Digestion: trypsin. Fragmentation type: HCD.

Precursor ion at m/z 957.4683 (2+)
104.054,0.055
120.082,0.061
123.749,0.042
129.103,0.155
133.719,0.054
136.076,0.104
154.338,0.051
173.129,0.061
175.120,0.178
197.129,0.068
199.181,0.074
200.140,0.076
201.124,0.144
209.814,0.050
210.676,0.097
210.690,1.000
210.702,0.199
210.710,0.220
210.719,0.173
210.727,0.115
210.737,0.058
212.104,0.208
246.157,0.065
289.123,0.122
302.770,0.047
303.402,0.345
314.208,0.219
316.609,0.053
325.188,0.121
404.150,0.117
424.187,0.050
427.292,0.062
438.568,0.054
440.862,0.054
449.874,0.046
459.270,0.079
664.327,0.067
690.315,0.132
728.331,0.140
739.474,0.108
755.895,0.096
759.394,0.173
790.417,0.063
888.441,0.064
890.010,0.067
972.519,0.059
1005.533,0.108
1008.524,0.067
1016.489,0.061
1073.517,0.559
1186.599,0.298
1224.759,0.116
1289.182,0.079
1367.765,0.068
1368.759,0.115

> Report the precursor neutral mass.
The calculation (m/z − 1.00728) × 2 returns 1912.922 Da.

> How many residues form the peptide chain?
Number of residues: 16.

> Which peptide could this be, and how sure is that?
{"(+27.99)-IM(+15.99)DPNIIGQEHYNVAR": "85%"}

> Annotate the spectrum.
y1+ = 175.120 | y2+ = 246.157 | y4+ = 459.270 | y6+ = 759.394 | y7+ = 888.441 | y8+ = 1016.489 | y9+ = 1073.517 | y10+ = 1186.599 | y13++ = 755.895 | b2+ = 289.123 | b3+ = 404.150 | b6+ = 728.331 | int PNI = 325.188 | immonium M = 104.054 | immonium Y = 136.076

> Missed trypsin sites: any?
Zero.

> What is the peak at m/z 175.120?
It is y1+ at m/z 175.120: the last residue (R), charge 1+.